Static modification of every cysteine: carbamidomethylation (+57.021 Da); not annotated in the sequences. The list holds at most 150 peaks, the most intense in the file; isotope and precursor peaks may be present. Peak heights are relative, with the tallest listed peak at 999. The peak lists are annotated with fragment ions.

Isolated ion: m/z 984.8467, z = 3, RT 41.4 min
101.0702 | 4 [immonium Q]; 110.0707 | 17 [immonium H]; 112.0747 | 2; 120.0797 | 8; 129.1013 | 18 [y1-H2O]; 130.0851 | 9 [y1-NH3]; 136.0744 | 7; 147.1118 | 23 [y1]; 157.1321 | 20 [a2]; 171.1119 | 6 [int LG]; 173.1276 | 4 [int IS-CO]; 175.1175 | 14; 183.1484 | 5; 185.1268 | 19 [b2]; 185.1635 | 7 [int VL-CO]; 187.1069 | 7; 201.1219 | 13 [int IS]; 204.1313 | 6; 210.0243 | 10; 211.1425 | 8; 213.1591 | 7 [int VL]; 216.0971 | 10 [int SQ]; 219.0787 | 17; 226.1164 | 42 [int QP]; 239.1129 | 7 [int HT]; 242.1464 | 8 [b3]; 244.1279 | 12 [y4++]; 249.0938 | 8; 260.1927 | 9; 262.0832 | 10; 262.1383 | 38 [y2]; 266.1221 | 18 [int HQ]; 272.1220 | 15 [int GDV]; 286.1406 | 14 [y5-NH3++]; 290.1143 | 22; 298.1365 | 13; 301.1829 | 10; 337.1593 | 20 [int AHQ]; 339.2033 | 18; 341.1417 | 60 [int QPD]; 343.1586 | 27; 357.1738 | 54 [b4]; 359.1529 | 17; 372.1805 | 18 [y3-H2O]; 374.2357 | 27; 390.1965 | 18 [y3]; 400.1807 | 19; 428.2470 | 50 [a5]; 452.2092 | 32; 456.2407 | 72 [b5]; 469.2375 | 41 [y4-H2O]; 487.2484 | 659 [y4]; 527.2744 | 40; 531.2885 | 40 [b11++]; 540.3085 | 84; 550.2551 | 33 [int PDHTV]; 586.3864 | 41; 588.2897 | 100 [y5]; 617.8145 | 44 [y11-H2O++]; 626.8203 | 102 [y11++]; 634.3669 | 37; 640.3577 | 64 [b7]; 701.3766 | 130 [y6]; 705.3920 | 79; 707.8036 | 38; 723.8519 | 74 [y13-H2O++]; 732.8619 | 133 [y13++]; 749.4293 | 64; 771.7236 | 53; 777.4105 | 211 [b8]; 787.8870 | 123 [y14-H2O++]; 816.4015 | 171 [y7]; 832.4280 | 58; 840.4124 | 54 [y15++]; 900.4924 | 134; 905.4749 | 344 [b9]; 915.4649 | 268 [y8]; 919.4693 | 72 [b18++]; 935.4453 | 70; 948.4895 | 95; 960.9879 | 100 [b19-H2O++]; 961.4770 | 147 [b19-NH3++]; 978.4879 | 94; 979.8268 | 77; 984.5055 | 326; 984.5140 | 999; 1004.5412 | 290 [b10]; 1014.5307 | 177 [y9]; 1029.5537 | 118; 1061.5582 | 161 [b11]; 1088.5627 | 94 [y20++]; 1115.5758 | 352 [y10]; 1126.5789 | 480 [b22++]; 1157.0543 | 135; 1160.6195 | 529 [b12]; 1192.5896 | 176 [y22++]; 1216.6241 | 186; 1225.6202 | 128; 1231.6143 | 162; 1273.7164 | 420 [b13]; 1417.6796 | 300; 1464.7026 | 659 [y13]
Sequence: ALGDVLAHQVGVISQPDHTVVDLTPQDK
Est. probability: 99%
Mods: none; Molecular formula: C129H210N36O43; Precursor error: -5.7 ppm; Explained intensity: 65%; Source protein: PPM-type phosphatase domain-containing protein (PPAR00522_LOCUS8103, A0A7S0YI47); Observed mass: 2951.518 Da; Order taken from the database: A1-L2, S14-Q15, P16-D17

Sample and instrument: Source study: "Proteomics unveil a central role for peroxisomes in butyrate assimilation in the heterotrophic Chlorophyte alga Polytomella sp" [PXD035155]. In terms of species, the sample is from Polytomella sp. SAG 198.80. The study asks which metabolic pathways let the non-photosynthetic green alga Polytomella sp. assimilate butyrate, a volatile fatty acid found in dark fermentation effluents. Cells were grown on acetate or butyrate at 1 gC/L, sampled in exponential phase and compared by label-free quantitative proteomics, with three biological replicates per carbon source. Conditions of this sample: strain: SAG 198.80; material: cells; medium: HAP medium with acetate (1 gC/L); time: exponential growth phase. Digestion was done with trypsin. Run on Q Exactive HF.